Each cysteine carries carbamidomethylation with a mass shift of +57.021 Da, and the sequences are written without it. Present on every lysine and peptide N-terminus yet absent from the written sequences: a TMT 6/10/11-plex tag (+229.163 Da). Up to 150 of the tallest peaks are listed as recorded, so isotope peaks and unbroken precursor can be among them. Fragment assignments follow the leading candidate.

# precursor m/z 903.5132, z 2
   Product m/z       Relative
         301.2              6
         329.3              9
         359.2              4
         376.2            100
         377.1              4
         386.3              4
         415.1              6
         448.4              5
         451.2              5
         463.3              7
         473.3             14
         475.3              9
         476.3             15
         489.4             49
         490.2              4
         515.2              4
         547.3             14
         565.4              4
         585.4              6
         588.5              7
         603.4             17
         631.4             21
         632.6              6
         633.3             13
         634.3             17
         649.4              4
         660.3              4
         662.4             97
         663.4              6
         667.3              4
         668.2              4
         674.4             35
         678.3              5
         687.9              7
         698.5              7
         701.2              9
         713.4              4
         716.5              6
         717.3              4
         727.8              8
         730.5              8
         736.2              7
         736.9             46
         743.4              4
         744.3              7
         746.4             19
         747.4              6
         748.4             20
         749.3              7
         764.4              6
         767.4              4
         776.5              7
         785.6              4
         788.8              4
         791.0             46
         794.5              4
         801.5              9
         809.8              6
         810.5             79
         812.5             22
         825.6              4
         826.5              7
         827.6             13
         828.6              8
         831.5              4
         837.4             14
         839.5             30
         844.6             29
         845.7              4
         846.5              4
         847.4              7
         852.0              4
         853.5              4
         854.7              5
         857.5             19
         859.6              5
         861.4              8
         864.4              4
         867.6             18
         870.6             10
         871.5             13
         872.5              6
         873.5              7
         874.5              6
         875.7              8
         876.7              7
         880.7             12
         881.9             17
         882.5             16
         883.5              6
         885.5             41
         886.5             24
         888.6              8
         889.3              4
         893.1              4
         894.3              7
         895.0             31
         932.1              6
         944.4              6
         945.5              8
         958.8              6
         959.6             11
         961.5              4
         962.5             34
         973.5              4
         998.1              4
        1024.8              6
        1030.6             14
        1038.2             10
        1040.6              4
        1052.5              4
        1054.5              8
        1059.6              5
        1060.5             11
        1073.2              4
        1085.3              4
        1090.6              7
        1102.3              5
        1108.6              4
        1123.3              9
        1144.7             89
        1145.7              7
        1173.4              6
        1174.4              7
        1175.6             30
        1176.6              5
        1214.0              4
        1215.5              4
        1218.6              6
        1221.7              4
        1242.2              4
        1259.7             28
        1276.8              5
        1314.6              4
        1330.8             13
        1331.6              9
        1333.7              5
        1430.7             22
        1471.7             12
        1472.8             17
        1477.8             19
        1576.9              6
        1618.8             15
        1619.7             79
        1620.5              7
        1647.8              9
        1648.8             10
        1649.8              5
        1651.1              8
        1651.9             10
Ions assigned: 376.2 -> y1 +K, 475.3 -> y2 +V, 588.5 -> y3 +L, 716.5 -> y4 +Q, 844.6 -> y5 +Q, 959.6 -> y6 +D, 1030.6 -> y7 +A, 1144.7 -> y8 +N, 1259.7 -> y9 +N(deam), 1330.8 -> y10 +A, 1477.8 -> y11 +F, 329.3 -> b1 +V, 476.3 -> b2 +F, 547.3 -> b3 +A, 662.4 -> b4 +N(deam), 776.5 -> b5 +N, 962.5 -> b7 +AD, 1090.6 -> b8 +Q, 1218.6 -> b9 +Q, 1430.7 -> b11 +LV, 359.2 -> y1-NH3, 698.5 -> y4-H2O, 827.6 -> y5-NH3, 944.4 -> b7-H2O, 945.5 -> b7-NH3, 1314.6 -> b10-NH3, 301.2 -> a1, 448.4 -> a2, 748.4 -> a5, 895.0 -> prec-H2O++, 377.1 -> y1 iso1, 663.4 -> b4 iso1, 828.6 -> y5-NH3 iso1, 845.7 -> y5 iso1, 1145.7 -> y8 iso1, 1331.6 -> y10 iso1
Rank 1: VFAN(deam)NADQQLVK (95%)
Mods: deamidation on N4
Calculated monoisotopic mass: 1805.0089 Da
Intensity explained: 36%
Bonds covered: 11 of 11
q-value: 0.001
Precursor neutral mass: 1805.012 Da
Residues the ladder does not order: none

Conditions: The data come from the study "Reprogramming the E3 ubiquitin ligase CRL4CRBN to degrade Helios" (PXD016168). Sample: Homo sapiens. Protease used: trypsin. Fragmentation was carried out by CID, with Orbitrap Fusion Lumos as the instrument. Fragment m/z values are accurate only to about 0.5.